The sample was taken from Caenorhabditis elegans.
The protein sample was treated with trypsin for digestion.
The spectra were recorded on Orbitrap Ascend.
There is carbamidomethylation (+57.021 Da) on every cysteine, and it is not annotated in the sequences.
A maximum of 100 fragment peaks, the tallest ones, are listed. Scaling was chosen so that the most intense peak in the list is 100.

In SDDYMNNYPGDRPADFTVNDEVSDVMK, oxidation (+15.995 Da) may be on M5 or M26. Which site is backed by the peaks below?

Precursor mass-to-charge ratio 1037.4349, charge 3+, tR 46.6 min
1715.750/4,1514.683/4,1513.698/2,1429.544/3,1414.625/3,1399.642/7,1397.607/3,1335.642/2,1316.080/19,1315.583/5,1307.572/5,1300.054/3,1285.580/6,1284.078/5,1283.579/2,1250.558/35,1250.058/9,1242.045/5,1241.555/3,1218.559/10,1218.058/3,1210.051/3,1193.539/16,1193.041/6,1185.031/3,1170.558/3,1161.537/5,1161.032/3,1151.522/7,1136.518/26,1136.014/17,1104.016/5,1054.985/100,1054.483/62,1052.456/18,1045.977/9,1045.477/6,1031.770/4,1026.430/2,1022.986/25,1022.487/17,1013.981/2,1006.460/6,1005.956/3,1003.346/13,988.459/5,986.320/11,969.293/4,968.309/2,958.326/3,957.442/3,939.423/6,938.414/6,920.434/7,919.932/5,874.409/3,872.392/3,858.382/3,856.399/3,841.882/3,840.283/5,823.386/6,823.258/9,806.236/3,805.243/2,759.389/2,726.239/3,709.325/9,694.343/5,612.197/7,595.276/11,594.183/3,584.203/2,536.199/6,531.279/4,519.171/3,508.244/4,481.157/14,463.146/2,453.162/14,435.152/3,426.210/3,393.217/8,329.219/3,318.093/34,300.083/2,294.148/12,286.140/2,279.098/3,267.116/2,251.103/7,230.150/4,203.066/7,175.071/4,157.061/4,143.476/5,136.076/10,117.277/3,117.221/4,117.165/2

Answer: M26 (SDDYMNNYPGDRPADFTVNDEVSDVM[Oxidation]K). A modification at M26 accounts for y(9) at 1052.456, y(19)²⁺ at 1054.483 and y(20)²⁺ at 1136.014, whereas one at M5 does not.

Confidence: high
Fragment ions: y(19)²⁺ 13C 1054.985, y(19)²⁺ 1054.483, b(3) 318.093, y(20)²⁺ 13C 1136.518, y(19)-CH4SO²⁺ 13C 1022.986, y(9) 1052.456, y(19)-CH4SO²⁺ 1022.487, y(20)²⁺ 1136.014, y(21)²⁺ 13C 1193.539, a(4) 453.162, b(4) 481.157, b(8) 1003.346, y(2) 294.148, b(8)-NH3 986.320, y(5) 595.276, imm(Y) 136.076, b(7)-NH3 823.258, y(22)²⁺ 1250.058, y(19)-NH3²⁺ 1045.977, y(3) 393.217, y(10) 1151.522, b(2) 203.066, b(5) 612.197, y(12) 1399.642, internal DY-CO 251.103, y(16)²⁺ 13C 920.434, y(7) 823.386, y(8) 13C 939.423, y(18)²⁺ 13C 1006.460, y(21)²⁺ 1193.041, y(8) 938.414, y(19)-H2O²⁺ 1045.477, y(23)-CH4SO²⁺ 13C 1284.078, y(16)²⁺ 919.932, y(23)²⁺ 1315.583, y(21)-CH4SO²⁺ 13C 1161.537, y(6) 694.343, y(20)-CH4SO²⁺ 1104.016, y(9)-CH4SO 988.459, b(7) 840.283, y(5)-CH4SO 531.279, y(4) 508.244, p-NH3³⁺ 1031.770, y(2)-CH4SO 230.150, a(2) 175.071, y(18)²⁺ 1005.956, internal PGDR 426.210, y(22)-NH3²⁺ 1241.555, y(21)-CH4SO²⁺ 1161.032, y(3)-CH4SO 329.219, b(6) 726.239, internal DY 279.098, y(8)-CH4SO 874.409, b(5)-H2O 594.183, y(22)-CH4SO²⁺ 1218.058, y(15)²⁺ 841.882, y(23)-CH4SO²⁺ 1283.579, a(5) 584.203, b(4)-H2O 463.146, b(3)-H2O 300.083, y(12)-CH4SO 1335.642, y(7)-CH4SO 759.389